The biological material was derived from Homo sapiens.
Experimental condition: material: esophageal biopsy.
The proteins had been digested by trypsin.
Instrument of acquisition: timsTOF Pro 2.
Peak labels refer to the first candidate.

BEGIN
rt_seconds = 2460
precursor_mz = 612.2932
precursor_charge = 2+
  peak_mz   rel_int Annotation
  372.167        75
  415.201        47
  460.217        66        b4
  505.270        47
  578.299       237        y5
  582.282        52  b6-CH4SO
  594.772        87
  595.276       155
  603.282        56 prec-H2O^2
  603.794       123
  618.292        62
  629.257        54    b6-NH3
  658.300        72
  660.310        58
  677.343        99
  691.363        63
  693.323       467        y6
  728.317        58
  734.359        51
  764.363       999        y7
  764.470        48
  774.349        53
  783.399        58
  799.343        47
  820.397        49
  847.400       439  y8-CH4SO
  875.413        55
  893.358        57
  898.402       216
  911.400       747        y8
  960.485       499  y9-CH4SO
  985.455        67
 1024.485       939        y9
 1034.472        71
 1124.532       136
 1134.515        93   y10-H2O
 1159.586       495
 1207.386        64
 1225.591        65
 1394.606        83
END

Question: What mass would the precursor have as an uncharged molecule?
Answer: Using (m/z − 1.00728) × 2, the mass is 1222.572 Da.

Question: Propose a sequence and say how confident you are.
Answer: AQLM(+15.99)ADFQAGR - 99%

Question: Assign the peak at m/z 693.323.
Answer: You are looking at y6 at m/z 693.323, which corresponds to the last 6 residues (DFQAGR), charge 1+.

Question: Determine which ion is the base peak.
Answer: The signal at m/z 764.363 is annotated y7: the last 7 residues (ADFQAGR), charge 1+.

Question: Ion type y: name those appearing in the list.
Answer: y5, y6, y7, y8 and y9.

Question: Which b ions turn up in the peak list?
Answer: b4.